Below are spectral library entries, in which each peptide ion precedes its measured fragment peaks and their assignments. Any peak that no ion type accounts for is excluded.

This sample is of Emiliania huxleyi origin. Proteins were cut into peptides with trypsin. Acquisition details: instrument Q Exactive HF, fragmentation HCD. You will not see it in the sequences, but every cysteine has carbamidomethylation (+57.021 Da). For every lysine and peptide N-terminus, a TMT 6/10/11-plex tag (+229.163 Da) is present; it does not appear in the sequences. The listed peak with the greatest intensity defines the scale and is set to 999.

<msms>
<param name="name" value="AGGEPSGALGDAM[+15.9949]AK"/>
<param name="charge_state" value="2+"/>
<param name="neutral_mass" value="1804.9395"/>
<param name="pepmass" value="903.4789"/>
<m_z>224.103 230.170 242.114 273.212 301.208 313.151 330.235 358.229 376.276 387.256 415.251 447.313 516.298 530.350 544.293 594.350 601.388 641.346 665.386 700.381 716.415 728.378 773.436 785.400 828.442 856.436 871.478 886.520 957.555 969.520 1014.577 1026.544 1101.607 1141.568 1198.664 1212.606</m_z>
<y>14 999 16 213 270 15 19 173 298 91 284 206 407 120 570 14 520 22 55 14 50 13 109 53 46 103 264 54 15 69 42 13 13 107 107 13</y>
<annotation>"internal PSG-H2O" "cleaved tag" "internal PSG" "a1" "b1" "internal PSGA" "a2" "b2" "y1" "a3" "b3" "y2" "a4" "y3-CH4SO" "b4" "y3" "y4-CH4SO" "b5" "y4" "a6" "y5-CH4SO" "b6" "y6-CH4SO" "b7" "a8" "b8" "precursor-CH4SO++" "y7-CH4SO" "y8-CH4SO" "b9" "y9-CH4SO" "b10" "y10-CH4SO" "b11" "y11-CH4SO" "b12"</annotation>
</msms>
Confidence: 99%

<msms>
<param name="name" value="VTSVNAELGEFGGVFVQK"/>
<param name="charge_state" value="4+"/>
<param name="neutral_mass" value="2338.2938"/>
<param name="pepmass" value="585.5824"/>
<m_z>102.056 120.081 169.061 171.113 186.088 187.072 201.087 205.097 214.119 219.149 230.171 244.158 247.144 252.671 262.119 300.156 301.244 315.130 316.129 329.239 334.140 361.187 376.276 430.287 486.324 487.308 499.308 504.335 517.319 588.392 598.377 603.403 616.387 730.430 750.472 801.467 930.510</m_z>
<y>104 999 45 65 70 125 127 128 111 226 621 138 62 51 127 44 71 46 39 150 50 44 873 142 111 397 312 840 452 81 111 303 374 379 216 115 264</y>
<annotation>"E immonium" "F immonium" "internal GE-H2O" "internal LG" "internal NA" "internal GE" "internal AE" "internal FG" "internal VN" "internal VF-CO" "cleaved tag" "y2-NH3++" "internal VF" "y2++" "internal FGG" "internal ELG" "a1" "internal NAE" "internal GEF-H2O" "b1" "internal GEF" "internal FGGV" "y1" "b2" "y2-H2O" "y2-NH3" "b3-H2O" "y2" "b3" "a4" "b4-H2O" "y3" "b4" "b5" "y4" "b6" "b7"</annotation>
</msms>
Confidence: 99%

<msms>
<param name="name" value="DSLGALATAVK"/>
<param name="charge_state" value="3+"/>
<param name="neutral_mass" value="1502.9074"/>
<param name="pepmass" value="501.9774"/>
<m_z>145.097 155.082 157.134 173.092 185.129 230.171 345.197 350.732 359.249 376.276 404.234 432.230 475.345 517.319 527.304 545.314 546.382 571.366 602.335 645.377 647.429 655.361 673.372 700.456 718.467 758.461 786.457 857.492</m_z>
<y>150 148 70 119 28 452 58 21 24 999 28 154 736 49 24 104 212 50 695 192 108 24 900 46 21 26 130 31</y>
<annotation>"internal AT-CO" "internal AT-H2O" "internal AL-CO" "internal AT" "internal AL" "cleaved tag" "b1" "y5-H2O++" "y1-NH3" "y1" "a2" "b2" "y2" "a3" "b3-H2O" "b3" "y3" "y10-H2O++" "b4" "a5" "y4" "b5-H2O" "b5" "y5-H2O" "y5" "a6" "b6" "b7"</annotation>
</msms>
Confidence: 99%